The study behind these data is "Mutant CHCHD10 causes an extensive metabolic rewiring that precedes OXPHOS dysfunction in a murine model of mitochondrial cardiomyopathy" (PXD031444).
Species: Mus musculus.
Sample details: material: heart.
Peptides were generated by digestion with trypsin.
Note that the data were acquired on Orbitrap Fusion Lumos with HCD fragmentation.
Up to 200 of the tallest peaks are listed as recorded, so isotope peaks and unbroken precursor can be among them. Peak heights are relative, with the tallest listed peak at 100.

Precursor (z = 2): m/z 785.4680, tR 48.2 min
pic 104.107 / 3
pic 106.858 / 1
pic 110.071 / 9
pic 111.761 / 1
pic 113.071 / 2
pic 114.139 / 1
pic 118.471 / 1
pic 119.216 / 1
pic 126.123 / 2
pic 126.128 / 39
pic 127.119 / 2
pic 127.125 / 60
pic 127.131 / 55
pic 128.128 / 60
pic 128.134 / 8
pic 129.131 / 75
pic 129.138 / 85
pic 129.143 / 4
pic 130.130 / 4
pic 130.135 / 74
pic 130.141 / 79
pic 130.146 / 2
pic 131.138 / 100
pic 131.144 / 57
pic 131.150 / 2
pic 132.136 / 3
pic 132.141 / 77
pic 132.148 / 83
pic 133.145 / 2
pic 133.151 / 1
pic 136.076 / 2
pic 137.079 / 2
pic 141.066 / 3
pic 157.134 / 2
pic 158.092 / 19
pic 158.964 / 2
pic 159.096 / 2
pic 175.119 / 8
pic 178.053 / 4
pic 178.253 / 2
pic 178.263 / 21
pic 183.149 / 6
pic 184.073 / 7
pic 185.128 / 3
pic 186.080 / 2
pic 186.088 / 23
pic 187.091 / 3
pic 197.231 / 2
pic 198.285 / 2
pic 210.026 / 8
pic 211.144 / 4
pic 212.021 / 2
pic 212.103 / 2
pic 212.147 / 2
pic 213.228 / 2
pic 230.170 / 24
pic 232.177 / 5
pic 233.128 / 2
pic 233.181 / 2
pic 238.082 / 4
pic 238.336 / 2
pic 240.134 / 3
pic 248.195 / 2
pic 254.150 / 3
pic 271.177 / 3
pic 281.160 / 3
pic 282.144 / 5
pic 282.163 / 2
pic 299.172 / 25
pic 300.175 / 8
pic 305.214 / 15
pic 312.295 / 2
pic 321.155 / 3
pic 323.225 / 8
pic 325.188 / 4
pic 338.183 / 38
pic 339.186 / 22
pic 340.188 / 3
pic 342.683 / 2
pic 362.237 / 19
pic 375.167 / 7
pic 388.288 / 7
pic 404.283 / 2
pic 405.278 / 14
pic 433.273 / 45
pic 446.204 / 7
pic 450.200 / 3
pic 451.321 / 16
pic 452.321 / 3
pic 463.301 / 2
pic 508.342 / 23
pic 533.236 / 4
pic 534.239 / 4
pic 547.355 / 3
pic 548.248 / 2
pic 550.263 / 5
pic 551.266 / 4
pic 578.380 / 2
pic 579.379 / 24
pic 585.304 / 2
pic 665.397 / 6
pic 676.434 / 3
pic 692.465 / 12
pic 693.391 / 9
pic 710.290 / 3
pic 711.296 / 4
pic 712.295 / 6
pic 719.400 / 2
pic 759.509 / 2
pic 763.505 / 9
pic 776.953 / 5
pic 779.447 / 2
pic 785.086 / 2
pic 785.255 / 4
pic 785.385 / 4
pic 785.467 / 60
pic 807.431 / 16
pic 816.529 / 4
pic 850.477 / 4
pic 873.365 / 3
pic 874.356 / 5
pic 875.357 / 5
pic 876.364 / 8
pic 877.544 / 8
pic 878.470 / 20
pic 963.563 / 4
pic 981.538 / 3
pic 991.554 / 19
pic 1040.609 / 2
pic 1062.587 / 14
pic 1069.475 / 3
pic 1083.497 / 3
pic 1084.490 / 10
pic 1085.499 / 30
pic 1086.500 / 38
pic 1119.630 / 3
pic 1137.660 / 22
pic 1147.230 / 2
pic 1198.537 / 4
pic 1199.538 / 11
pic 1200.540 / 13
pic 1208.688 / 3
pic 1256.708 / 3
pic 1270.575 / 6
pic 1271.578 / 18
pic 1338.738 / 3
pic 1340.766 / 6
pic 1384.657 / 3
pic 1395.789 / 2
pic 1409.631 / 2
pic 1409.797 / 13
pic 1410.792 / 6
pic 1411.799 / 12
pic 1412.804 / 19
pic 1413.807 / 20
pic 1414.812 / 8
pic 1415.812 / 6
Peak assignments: [(451.321, "y1 +K(tmtpro)"), (508.342, "y2 +G"), (579.379, "y3 +A"), (692.465, "y4 +L"), (763.505, "y5 +A"), (877.544, "y6 +N"), (1040.609, "y7 +Y"), (1137.660, "y8 +P"), (1208.688, "y9 +A"), (362.237, "b1 +(tmtpro)-G"), (433.273, "b2 +A"), (693.391, "b4 +PY"), (807.431, "b5 +N"), (878.470, "b6 +A"), (991.554, "b7 +L"), (1062.587, "b8 +A"), (405.278, "a2"), (665.397, "a4"), (850.477, "a6"), (963.563, "a7"), (776.953, "precursor-NH3(2+)"), (785.467, "precursor(2+)"), (299.172, "int(NAL)"), (375.167, "int(PYN)"), (446.204, "int(APYN)"), (136.076, "Y immonium"), (305.214, "whole tag"), (126.123, "reporter ion"), (126.128, "reporter ion"), (127.119, "reporter ion"), (127.125, "reporter ion"), (127.131, "reporter ion"), (128.128, "reporter ion"), (128.134, "reporter ion"), (129.131, "reporter ion"), (129.138, "reporter ion"), (129.143, "reporter ion"), (130.130, "reporter ion"), (130.135, "reporter ion"), (130.141, "reporter ion"), (130.146, "reporter ion"), (131.138, "reporter ion"), (131.144, "reporter ion"), (131.150, "reporter ion"), (132.136, "reporter ion"), (132.141, "reporter ion"), (132.148, "reporter ion"), (133.145, "reporter ion"), (133.151, "reporter ion"), (300.175, "int(NAL) M+1"), (452.321, "y1 M+1")]
Interpretation: (tmtpro)-GAPYNALAGK(tmtpro) (prob. 99%)
Modified residues: a TMTpro tag on the N-terminus and a TMTpro tag on K10; Formula: C59[13C]14H118N14[15N]4O19; Precursor mass error: +2.7 ppm; Share of listed intensity explained: 67%; Protein's organism: Mus musculus